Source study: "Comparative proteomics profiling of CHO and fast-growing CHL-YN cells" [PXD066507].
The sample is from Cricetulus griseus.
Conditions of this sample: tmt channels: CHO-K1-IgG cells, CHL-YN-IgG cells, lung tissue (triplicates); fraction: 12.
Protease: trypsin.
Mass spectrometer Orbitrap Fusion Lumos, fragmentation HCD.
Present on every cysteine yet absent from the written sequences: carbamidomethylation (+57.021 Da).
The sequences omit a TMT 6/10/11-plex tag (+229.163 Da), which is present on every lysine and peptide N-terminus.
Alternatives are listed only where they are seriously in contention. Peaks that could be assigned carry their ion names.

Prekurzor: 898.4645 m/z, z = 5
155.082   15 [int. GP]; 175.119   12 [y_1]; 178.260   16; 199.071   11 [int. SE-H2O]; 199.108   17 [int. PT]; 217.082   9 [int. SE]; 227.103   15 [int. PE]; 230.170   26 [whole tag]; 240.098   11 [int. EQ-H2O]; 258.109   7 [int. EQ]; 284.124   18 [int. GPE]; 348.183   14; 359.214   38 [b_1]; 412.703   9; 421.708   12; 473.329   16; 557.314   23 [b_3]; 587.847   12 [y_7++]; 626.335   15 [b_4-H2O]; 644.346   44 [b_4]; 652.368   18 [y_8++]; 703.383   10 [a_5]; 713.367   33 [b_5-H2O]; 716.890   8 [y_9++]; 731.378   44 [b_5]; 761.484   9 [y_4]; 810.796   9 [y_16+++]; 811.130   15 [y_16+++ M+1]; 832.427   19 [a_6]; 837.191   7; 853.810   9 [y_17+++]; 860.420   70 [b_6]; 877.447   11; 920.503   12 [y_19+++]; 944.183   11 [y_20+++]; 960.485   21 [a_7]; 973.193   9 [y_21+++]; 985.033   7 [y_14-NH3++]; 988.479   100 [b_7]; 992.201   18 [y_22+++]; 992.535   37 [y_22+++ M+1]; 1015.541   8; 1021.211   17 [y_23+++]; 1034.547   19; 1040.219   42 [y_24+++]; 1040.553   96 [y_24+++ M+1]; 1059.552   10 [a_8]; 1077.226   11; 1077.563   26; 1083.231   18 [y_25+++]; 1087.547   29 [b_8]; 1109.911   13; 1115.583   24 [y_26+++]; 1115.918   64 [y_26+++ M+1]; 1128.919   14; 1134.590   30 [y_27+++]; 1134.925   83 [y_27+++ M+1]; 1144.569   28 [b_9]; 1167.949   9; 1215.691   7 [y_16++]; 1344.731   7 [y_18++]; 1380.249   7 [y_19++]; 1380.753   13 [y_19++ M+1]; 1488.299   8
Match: EPTSSEQVGPEGSGSAAEESKPILTEEERQEQTKR (confidence 99%)
Modified residues: only the fixed ones
Elemental formula: C179[13C]12H314N49[15N]3O71
Share of listed intensity explained: 86%
Backbone bonds with an ion: 23 of 34
Protein match: UBX domain-containing protein 1 (LOC113830638, A0A061IF88)
Observed mass: 4487.286 Da
Stretches of unproven order: P2-T3, S20-E26, R29-E31, Q32-K34